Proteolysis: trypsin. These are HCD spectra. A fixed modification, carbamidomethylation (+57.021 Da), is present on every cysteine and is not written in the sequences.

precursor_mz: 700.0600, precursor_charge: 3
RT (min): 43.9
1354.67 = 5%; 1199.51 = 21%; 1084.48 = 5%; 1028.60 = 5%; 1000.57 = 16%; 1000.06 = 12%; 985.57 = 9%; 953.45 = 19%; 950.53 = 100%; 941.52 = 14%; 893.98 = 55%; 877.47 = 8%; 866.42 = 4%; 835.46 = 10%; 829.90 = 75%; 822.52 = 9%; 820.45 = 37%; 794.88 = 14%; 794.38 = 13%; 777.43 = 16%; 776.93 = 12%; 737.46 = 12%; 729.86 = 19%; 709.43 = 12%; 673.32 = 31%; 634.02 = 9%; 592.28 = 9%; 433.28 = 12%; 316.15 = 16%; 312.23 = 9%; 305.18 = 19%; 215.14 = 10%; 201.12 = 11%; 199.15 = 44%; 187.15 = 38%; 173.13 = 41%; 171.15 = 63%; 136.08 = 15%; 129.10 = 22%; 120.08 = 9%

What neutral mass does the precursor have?
2097.158 Da, obtained as 3 × (m/z − 1.00728).

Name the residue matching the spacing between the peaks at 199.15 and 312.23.
The match is leucine or isoleucine (L/I): gap 113.08, residue mass 113.08.

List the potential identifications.
VVLFSPRDAQYLYLKGTK (fairly confident)

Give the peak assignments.
- 120.08: imm(F)
- 129.10: y1-H2O
- 136.08: imm(Y)
- 171.15: a2
- 199.15: b2
- 305.18: y3
- 312.23: b3
- 433.28: y4
- 634.02: y16+++
- 709.43: y6
- 776.93: y13++
- 777.43: y13++ isotope
- 820.45: y14++
- 822.52: y7
- 893.98: y15++
- 941.52: y16-H2O++
- 950.53: y16++
- 985.57: y8
- 1000.06: y17++
- 1000.57: y17++ isotope